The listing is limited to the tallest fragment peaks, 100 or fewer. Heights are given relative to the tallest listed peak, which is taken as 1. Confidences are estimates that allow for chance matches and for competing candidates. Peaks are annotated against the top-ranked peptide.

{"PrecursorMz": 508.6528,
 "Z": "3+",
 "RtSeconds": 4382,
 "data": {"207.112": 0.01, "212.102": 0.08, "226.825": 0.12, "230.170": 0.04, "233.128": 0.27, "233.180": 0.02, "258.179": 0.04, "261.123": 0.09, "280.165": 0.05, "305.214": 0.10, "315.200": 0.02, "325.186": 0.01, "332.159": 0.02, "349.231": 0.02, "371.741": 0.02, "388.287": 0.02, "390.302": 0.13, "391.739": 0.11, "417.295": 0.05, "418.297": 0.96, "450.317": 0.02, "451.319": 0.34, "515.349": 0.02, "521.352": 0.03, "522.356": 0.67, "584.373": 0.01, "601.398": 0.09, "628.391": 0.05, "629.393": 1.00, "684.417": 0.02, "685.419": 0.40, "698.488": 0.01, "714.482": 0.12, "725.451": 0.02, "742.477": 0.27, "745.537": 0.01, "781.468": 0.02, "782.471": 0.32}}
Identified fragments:
| m/z | ion |
|---|---|
| 212.102 | internal PN |
| 233.128 | internal PY-CO |
| 261.123 | internal PY |
| 305.214 | whole tag |
| 325.186 | internal PNL |
| 332.159 | internal PYA |
| 390.302 | a1 |
| 391.739 | y4(2+) |
| 418.297 | b1 |
| 451.319 | y1 |
| 515.349 | b2 |
| 522.356 | y2 |
| 601.398 | a3 |
| 629.393 | b3 |
| 685.419 | y3 |
| 714.482 | a4 |
| 725.451 | b4-NH3 |
| 742.477 | b4 |
| 782.471 | y4 |
Call: [+304.2071]-LPNLPYAK[+304.2071] (confident)
Modifications: a TMTpro tag on the N-terminus and a TMTpro tag on K8; Cleavages seen: 7 of 7; Taxon: Bdellovibrio bacteriovorus; Observed mass: 1522.937 Da

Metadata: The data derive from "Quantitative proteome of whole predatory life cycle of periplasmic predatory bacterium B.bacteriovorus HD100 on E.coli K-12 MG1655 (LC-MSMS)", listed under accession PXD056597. The specimen is from Bdellovibrio bacteriovorus HD100. The sample: strain: HD100 and K-12 MG1655; material: cell pellet; genotype: wild type; medium: Ca/HEPES buffer. Peptides were produced with trypsin as the protease. Instrument used: Orbitrap Fusion Lumos.